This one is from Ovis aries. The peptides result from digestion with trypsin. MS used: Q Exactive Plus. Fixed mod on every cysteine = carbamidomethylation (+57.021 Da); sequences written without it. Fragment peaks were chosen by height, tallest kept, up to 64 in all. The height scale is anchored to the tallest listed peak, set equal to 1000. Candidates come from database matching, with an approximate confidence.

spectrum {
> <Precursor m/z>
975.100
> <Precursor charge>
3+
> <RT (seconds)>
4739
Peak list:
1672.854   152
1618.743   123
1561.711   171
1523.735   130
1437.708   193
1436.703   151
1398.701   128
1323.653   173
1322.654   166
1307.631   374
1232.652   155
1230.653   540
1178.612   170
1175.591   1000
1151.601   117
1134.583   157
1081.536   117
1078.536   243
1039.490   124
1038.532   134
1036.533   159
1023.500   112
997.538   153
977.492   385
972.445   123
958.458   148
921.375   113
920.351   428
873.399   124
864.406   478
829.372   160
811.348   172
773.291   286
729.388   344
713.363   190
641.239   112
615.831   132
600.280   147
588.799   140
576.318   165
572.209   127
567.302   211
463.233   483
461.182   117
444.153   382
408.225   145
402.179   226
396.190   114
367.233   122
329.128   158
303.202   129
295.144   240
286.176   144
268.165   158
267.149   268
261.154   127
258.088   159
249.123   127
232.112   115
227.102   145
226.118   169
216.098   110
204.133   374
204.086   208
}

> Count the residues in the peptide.
Peptide length = 25 residues.

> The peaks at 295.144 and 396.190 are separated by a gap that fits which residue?
The gap is 101.046, which matches threonine (T), residue mass 101.048.

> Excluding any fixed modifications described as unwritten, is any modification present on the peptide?
No, there is none to report.

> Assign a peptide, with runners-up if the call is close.
FFTSSCVPCADQSNFPTLCQLCVGK (almost certain, 99%)

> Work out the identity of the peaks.
y2 = 204.133, a2 = 267.149, y3-NH3 = 286.176, b2 = 295.144, y3 = 303.202, int(PCA) = 329.128, b3 = 396.190, int(LCQ) = 402.179, int(PCAD) = 444.153, y4 = 463.233, int(PCADQ) = 572.209, y5 = 576.318, int(PTLCQ) = 600.280, int(PTLCQL) = 713.363, b7-H2O = 811.348, y7 = 864.406, y8 = 977.492, y9 = 1078.536, y10 = 1175.591, y11 = 1322.654, y11 M+1 = 1323.653, y12 = 1436.703, y12 M+1 = 1437.708, y13 = 1523.735

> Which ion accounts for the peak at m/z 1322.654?
That's y11 at m/z 1322.654, in other words the last 11 residues (FPTLCQLCVGK), charge 1+.

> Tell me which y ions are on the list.
y2, y3, y4, y5, y7, y8, y9, y10, y11, y12 and y13.

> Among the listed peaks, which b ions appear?
b2 and b3.

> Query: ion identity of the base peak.
The signal at m/z 1175.591 is annotated y10: the last 10 residues (PTLCQLCVGK), charge 1+.